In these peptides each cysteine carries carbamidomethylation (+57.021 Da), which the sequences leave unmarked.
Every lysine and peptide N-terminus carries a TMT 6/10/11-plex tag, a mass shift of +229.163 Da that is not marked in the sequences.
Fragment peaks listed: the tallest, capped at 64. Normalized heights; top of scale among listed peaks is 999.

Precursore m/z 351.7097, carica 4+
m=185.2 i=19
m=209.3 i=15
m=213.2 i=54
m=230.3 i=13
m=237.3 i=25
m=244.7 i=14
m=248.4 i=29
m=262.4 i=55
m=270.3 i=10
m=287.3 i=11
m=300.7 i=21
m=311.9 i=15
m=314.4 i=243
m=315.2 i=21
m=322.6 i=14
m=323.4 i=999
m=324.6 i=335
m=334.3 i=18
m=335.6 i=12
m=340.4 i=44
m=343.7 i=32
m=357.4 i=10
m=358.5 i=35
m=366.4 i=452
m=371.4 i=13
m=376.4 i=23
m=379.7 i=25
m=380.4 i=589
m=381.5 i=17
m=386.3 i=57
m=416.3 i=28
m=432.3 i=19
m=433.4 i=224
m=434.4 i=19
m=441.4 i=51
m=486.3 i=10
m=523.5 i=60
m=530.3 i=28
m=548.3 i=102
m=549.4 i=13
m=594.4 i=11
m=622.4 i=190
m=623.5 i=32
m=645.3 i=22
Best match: GVHVHPDGK
Confidence: 99%
Mods: only the fixed ones; Molecular formula: C57[13C]8H104N16[15N]2O16; Calculated monoisotopic mass: 1402.8087 Da; Error: +0.7 ppm; Explained intensity: 67%; Bonds covered: 7 of 8; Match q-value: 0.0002; From protein: Serine hydroxymethyltransferase (PAPYR_1430, M4QUY1); Residues: 270-278; Organism: Paratrimastix pyriformis; Neutral mass: 1402.810 Da; Order not fixed by the main ion series: G1-V2
Fragment ions: 262.4 is b3++ | 314.4 is y4-H2O++ | 323.4 is y4++ | 376.4 is y1 | 380.4 is b5++ | 386.3 is b2 | 433.4 is y2 | 434.4 is y2 isotope | 441.4 is y6++ | 523.5 is b3 | 530.3 is y3-H2O | 548.3 is y3 | 549.4 is y3 isotope | 622.4 is b4 | 623.5 is b4 isotope

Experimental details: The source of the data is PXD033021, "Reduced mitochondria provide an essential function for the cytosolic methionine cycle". Source species: Paratrimastix pyriformis. Conditions of this sample: material: cells; tmt channels: differential centrifugation subcellular fractions (LOPIT). Protein digestion was performed with trypsin. Spectra from Orbitrap Fusion, fragmentation method CID. Fragment tolerance: 0.5 m/z.